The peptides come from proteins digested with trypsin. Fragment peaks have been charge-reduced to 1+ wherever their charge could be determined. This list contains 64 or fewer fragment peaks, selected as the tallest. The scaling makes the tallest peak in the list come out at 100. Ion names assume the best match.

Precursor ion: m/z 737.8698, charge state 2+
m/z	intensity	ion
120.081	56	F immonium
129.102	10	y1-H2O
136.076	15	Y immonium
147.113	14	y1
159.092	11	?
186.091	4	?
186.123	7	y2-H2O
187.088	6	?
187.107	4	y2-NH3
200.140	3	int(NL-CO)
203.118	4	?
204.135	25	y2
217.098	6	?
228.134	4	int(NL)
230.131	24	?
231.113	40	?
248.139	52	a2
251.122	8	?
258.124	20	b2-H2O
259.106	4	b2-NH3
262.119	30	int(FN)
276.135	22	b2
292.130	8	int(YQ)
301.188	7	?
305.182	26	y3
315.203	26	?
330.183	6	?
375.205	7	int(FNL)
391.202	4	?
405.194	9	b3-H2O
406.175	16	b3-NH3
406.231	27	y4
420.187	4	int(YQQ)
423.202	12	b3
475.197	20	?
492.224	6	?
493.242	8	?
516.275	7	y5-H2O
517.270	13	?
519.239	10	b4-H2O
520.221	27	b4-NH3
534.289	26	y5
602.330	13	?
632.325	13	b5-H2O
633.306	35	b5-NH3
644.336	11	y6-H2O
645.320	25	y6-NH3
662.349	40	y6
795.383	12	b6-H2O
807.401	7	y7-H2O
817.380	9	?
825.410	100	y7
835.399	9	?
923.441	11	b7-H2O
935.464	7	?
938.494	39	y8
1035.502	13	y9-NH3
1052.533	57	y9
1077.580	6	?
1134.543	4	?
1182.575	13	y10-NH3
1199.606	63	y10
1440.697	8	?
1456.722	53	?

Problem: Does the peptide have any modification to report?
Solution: The answer is no.

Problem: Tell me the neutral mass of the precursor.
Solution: By the relation M = (m/z − 1.00728) × 2, M is 1473.725 Da.

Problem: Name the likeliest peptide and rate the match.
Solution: {"QFFNLYQQTTGK": 0.99}

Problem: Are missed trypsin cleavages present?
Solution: No.

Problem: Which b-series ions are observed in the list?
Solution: b2 and b3.

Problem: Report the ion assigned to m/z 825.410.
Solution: The peak at m/z 825.410 belongs to y7, i.e. the last 7 residues (YQQTTGK), charge 1+.